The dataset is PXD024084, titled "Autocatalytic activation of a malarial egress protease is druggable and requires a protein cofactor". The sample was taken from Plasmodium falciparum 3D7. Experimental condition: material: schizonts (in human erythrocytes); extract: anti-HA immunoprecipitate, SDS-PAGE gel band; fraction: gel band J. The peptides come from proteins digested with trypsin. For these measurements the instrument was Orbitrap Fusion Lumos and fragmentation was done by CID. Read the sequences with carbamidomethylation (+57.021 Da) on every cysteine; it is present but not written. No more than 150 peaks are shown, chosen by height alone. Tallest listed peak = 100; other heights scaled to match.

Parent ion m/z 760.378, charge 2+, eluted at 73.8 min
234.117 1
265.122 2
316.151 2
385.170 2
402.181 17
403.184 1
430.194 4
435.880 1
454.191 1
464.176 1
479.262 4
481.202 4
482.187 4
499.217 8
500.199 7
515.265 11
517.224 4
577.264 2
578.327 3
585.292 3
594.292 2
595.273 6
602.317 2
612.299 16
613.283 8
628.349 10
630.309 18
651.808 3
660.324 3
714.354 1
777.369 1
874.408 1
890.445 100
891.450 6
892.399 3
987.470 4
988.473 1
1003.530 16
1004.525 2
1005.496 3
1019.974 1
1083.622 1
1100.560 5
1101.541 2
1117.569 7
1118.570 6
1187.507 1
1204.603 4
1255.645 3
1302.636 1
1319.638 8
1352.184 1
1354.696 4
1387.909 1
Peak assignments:
y2 265.122
b3 316.151
b4-18 385.170
y3 402.181
y3 13C 403.184
internal IDSN 430.194
internal DLLH 479.262
b5-18 499.217
b5-17 500.199
y4 515.265
b5 517.224
y10-17^2+ 594.292
a6 602.317
b6-18 612.299
b6-17 613.283
y5 628.349
b6 630.309
y11-17^2+ 651.808
y11^2+ 660.324
b7 777.369
y7 890.445
y7 13C 891.450
b8 892.399
b9-18 987.470
b9-18 13C 988.473
y8 1003.530
y8 13C 1004.525
b9 1005.496
b10-18 1100.560
b10-17 1101.541
y9 1117.569
y9 13C 1118.570
y10 1204.603
b11 1255.645
y11 1319.638
b12 1354.696
Best match: SIDSNIFDLLHVM(+15.99) (99%)
Mods: oxidation on M13
Molecular formula: C67H106N16O22S
Explained intensity: 89%
Bond coverage: 11 of 12
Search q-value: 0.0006
From protein: Merozoite surface protein MSA180 (PF3D7_1014100, Q8IJQ4)
Species: Plasmodium falciparum
Measured neutral mass: 1518.741 Da
Order taken from the database: S1-I2